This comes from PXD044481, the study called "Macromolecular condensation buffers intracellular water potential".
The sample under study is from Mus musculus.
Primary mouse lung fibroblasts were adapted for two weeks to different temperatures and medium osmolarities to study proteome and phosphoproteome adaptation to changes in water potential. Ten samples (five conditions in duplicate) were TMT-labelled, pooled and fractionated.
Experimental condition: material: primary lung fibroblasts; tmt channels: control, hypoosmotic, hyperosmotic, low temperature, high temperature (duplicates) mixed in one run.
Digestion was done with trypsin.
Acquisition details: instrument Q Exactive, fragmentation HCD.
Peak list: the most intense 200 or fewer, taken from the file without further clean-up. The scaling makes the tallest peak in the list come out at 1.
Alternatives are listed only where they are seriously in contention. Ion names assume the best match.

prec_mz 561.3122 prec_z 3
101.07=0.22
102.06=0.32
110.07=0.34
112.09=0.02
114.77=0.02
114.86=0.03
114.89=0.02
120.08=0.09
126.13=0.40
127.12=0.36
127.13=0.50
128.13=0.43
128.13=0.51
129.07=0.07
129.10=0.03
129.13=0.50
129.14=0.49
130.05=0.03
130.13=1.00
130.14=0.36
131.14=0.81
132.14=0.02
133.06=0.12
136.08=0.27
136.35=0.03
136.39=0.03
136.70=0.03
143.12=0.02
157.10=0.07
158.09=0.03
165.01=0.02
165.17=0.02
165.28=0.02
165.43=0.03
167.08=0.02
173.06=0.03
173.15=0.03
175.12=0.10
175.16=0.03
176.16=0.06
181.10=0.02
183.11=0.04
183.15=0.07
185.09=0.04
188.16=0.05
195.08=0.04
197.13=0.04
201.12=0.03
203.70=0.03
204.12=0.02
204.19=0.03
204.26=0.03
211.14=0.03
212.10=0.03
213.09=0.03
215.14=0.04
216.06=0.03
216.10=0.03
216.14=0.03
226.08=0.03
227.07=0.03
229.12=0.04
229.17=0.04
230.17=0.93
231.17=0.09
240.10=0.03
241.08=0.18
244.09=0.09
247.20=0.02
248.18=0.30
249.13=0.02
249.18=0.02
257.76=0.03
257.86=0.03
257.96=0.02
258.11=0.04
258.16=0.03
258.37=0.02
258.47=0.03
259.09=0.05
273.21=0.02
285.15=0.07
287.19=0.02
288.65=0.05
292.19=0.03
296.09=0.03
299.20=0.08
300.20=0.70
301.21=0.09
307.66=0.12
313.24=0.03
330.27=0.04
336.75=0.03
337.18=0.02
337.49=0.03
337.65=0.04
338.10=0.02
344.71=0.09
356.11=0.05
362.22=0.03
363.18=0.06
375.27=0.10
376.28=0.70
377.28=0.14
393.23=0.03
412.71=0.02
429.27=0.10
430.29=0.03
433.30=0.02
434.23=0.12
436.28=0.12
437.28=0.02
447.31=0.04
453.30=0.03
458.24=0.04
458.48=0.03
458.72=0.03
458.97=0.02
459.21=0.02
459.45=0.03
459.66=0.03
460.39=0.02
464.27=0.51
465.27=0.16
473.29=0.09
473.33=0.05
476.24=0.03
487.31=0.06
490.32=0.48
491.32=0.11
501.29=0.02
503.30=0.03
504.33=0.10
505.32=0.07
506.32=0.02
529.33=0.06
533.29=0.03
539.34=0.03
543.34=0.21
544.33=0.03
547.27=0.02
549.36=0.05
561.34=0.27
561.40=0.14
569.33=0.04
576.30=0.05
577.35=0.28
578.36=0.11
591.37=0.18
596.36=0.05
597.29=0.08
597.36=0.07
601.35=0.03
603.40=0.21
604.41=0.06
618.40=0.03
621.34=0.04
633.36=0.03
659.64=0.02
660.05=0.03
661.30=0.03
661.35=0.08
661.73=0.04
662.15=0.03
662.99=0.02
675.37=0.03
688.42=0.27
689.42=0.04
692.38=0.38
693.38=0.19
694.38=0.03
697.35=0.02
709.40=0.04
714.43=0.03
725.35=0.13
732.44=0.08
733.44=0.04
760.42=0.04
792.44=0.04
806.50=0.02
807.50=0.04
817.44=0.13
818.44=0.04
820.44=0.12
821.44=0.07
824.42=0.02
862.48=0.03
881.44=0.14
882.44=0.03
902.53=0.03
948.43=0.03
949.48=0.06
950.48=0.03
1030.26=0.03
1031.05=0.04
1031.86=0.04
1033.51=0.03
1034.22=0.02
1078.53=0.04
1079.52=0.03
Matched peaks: 101.07 (imm(Q)), 126.13 (tag reporter), 127.12 (tag reporter), 127.13 (tag reporter), 128.13 (tag reporter), 128.13 (tag reporter), 129.13 (tag reporter), 129.14 (tag reporter), 130.13 (tag reporter), 130.14 (tag reporter), 131.14 (tag reporter), 132.14 (tag reporter M+1), 136.08 (imm(Y)), 230.17 (cleaved tag), 231.17 (cleaved tag M+1), 287.19 (b1), 344.71 (y4^2+), 376.28 (y1), 377.28 (y1 M+1), 434.23 (b2), 487.31 (y2-NH3), 504.33 (y2), 533.29 (b3-CH4SO), 591.37 (y3), 597.29 (b3), 661.35 (b4-CH4SO), 688.42 (y4), 689.42 (y4 M+1), 697.35 (a4), 725.35 (b4), 760.42 (b5-CH4SO), 817.44 (b6-CH4SO), 818.44 (b6-CH4SO M+1), 824.42 (b5), 881.44 (b6), 882.44 (b6 M+1)
Sequences that fit: {"[TMT6plex]-GM[Oxidation]YQVGLPSQK[TMT6plex]": "probable"}
Formula: C69[13C]8H126N16[15N]2O21S; Precursor mass error: -7.5 ppm; Bonds covered: 10 of 10; Taxon: Mus musculus; Neutral mass: 1680.915 Da